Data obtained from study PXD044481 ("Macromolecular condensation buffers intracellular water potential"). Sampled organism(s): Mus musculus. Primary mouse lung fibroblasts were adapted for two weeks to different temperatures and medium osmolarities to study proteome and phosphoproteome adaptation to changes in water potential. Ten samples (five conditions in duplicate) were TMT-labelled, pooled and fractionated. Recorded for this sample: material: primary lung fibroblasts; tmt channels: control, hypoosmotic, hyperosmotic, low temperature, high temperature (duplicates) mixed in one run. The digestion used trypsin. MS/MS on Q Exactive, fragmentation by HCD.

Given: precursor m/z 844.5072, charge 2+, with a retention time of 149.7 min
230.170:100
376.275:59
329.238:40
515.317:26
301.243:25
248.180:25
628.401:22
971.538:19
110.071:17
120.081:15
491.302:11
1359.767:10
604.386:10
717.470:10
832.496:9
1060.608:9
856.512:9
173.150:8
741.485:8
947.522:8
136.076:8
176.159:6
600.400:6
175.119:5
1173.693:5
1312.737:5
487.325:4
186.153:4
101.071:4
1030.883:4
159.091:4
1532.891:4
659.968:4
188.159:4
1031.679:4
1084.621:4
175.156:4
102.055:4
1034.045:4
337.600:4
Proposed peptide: (tmt)-VWLIDDILDK(tmt), 0.99
Chemical formula: C74[13C]8H132N14[15N]2O21; Error: +2.2 ppm; Explained intensity: 75%; Taxon: Mus musculus
Ion assignments:
159.091 imm(W)
230.170 intact tag
301.243 a1
329.238 b1
376.275 y1
487.325 a2
491.302 y2
515.317 b2
604.386 y3
628.401 b3
717.470 y4
741.485 b4
832.496 y5
856.512 b5
947.522 y6
971.538 b6
1060.608 y7
1084.621 b7
1173.693 y8
1312.737 b9
1359.767 y9